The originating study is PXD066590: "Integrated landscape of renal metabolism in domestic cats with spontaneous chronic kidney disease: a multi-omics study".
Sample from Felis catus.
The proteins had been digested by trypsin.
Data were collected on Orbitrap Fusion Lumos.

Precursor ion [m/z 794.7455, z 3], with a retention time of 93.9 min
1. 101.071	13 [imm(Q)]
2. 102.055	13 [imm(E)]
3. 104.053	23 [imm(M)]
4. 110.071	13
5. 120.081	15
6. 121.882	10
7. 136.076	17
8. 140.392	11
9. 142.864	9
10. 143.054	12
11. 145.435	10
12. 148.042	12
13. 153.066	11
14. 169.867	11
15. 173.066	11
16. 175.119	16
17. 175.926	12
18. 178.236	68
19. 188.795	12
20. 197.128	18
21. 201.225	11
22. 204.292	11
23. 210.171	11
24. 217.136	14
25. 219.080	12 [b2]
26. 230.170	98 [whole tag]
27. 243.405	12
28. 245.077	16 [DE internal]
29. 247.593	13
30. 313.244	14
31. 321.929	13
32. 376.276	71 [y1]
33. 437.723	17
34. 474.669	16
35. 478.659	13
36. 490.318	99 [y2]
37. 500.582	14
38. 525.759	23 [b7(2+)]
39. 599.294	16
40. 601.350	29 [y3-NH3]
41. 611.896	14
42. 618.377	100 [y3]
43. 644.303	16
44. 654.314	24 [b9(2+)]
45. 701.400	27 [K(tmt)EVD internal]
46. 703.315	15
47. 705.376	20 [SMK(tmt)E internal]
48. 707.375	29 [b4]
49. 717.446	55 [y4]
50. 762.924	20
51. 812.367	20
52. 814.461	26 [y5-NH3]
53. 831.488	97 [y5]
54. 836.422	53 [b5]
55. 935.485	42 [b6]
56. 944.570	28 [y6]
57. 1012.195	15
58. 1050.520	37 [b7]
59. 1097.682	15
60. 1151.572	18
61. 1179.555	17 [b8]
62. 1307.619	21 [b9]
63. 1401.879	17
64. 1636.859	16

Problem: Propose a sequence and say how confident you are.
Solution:
1) MSMK(tmt)EVDEQMLNVQNK(tmt) 99%